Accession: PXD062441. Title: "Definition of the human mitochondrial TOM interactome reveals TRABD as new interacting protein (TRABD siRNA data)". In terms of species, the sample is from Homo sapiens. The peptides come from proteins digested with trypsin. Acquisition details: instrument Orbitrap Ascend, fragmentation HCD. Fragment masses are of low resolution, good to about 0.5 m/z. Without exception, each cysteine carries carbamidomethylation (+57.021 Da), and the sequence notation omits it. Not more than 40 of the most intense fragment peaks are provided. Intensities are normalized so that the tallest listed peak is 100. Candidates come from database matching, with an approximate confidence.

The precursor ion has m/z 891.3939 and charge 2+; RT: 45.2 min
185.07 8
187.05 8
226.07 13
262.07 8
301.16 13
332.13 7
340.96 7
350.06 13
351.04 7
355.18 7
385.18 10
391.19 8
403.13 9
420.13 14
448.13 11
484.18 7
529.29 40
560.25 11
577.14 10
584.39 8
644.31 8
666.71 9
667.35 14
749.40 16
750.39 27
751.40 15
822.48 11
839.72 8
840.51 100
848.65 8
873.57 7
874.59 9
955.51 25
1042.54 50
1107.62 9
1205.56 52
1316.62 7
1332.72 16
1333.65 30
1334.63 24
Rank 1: ADNFEYSDPVDGSISR(+10) (high, 99%)
PTMs: a heavy SILAC label on R16
Calculated mass: 1780.7779 Da
Error: -2.6 ppm
Bond coverage: 11 of 15
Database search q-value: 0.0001
Species: Homo sapiens
Ion assignments: 185.07 y1; 187.05 b2; 301.16 b3; 385.18 y3; 420.13 a4; 448.13 b4; 529.29 y5; 560.25 b5-NH3; 577.14 b5; 644.31 y6; 822.48 y8-H2O; 840.51 y8; 955.51 y9; 1042.54 y10; 1205.56 y11; 1316.62 y12-H2O; 1334.63 y12